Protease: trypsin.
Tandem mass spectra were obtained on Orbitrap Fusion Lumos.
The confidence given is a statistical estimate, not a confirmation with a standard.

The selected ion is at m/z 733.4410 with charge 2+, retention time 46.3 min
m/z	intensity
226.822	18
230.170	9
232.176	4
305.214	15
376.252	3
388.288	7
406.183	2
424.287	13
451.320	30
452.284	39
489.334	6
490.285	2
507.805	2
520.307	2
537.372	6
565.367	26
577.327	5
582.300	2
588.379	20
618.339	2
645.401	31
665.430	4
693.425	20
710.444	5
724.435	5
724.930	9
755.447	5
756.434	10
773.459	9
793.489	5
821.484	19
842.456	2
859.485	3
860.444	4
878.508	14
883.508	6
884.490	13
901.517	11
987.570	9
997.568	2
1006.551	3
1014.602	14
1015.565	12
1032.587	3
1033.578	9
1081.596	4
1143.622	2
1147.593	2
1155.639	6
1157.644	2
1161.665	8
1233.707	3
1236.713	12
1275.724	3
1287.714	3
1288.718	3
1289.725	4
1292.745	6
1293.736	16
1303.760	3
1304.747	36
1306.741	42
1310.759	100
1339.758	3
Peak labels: 451.320 y1 +K(tmtpro), 588.379 y2 +H, 645.401 y3 +G, 773.459 y4 +Q, 901.517 y5 +Q, 1014.602 y6 +I, 507.805 y6^2+, 452.284 b1 +(tmtpro)-F, 565.367 b2 +I, 693.425 b3 +Q, 821.484 b4 +Q, 878.508 b5 +G, 1015.565 b6 +H, 755.447 y4-H2O, 756.434 y4-NH3, 884.490 y5-NH3, 424.287 a1, 537.372 a2, 665.430 a3, 793.489 a4, 987.570 a6, 724.435 parent-H2O^2+, 724.930 parent-NH3^2+, 305.214 tag ion
Peptide: (tmtpro)-FIQQGHK(tmtpro)
Conf.: 99%
Not ruled out: -
PTMs: a TMTpro tag on the N-terminus and a TMTpro tag on K7
Calculated mass: 1464.8698 Da
Share of listed intensity explained: 49%
Cleavages seen: 6 of 6
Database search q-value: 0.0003
Neutral mass: 1464.867 Da
Residues the ladder does not order: none